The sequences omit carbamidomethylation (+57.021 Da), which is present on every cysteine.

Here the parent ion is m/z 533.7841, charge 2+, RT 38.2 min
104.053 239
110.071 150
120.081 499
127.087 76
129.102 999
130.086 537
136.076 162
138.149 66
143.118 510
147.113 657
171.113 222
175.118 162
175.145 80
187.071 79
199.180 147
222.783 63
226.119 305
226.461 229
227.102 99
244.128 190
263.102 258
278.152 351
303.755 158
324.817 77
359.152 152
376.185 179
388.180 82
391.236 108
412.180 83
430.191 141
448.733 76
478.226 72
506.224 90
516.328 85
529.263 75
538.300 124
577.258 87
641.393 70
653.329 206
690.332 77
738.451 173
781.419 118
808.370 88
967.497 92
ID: VADKDFLMK, probability 99%
PTMs: none | Chemical formula: C48H79N11O14S | Matched intensity: 69% | Bond coverage: 8 of 8 | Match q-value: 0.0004 | Neutral mass: 1065.554 Da | Order not fixed by the main ion series: none
Peak identities:
129.102 y1-H2O
147.113 y1
130.086 y1-NH3
143.118 a2
120.081 immonium F
278.152 y2
263.102 DF internal
104.053 immonium M
171.113 b2
653.329 y5
244.128 DK internal
376.185 DFL internal
359.152 DKD internal
430.191 ADKD internal
538.300 y4
781.419 y6
391.236 y3
967.497 y8
506.224 DKDF internal
187.071 AD internal
448.733 y7++
529.263 b5

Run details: Material from Drosophila melanogaster was analysed. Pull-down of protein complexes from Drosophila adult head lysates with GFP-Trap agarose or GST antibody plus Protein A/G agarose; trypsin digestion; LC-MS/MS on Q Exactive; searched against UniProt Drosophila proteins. Proteins were cut into peptides with trypsin. The mass spectrometer used was Q Exactive, with HCD as the fragmentation method.